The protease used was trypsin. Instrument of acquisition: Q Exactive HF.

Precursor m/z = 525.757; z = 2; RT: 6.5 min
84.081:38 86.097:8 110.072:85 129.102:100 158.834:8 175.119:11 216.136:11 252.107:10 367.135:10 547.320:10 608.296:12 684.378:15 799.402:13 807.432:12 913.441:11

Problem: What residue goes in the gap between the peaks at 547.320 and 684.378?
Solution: Difference 137.058, in line with histidine (H) (residue mass 137.059).

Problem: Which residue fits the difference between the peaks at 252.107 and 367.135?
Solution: The interval measures 115.028 and matches aspartate (D), residue mass 115.027.

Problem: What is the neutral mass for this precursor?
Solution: 1049.499 Da, from (m/z − 1.00728) × 2.

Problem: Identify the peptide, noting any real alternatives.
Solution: HNDHALSTR
Chance of being right: 0.99

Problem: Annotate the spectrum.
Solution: 175.119 y1 +R | 547.320 y5 | 684.378 y6 +H | 799.402 y7 +D | 913.441 y8 +N | 252.107 b2 +HN | 367.135 b3 +D | 86.097 L/I immonium | 110.072 H immonium

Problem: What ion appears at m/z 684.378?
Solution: The m/z 684.378 peak is y6, meaning the last 6 residues (HALSTR), charge 1+.

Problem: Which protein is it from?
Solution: EF-hand domain-containing protein (A0A7M7GE62), residues 918 to 926; it is shared, with other genes numbering 1.

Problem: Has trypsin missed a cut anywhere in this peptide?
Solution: No, none.

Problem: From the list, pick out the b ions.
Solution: b2 and b3.